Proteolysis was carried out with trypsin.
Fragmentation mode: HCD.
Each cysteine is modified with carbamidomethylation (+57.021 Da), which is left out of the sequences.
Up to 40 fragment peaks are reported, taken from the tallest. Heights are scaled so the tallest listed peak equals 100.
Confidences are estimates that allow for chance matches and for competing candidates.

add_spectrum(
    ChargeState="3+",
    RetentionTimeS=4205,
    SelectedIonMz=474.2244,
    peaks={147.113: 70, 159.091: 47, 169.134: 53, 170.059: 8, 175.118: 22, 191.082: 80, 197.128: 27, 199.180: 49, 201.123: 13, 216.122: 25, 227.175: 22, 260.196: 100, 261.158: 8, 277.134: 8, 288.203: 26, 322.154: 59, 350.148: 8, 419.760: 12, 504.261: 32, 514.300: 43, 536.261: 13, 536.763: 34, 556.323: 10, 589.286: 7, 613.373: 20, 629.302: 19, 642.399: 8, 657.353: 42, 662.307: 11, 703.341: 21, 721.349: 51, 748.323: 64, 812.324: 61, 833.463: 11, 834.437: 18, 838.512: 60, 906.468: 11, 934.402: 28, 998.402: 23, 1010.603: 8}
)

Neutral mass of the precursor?
M = (m/z − 1.00728) × 3 = 1419.651 Da.

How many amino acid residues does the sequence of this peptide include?
10 amino acid residues.

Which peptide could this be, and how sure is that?
YWTM(ox)YREDLK - 98%

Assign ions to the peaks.
y1 at 147.113, y2 at 260.196, y4 at 504.261, y8^2 at 536.261, y9^2 at 629.302, b2 at 350.148, y7-CH4SO at 906.468, a2 at 322.154, immonium W at 159.091

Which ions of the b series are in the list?
b2.

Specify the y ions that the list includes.
y1, y2, y4, y8 and y9.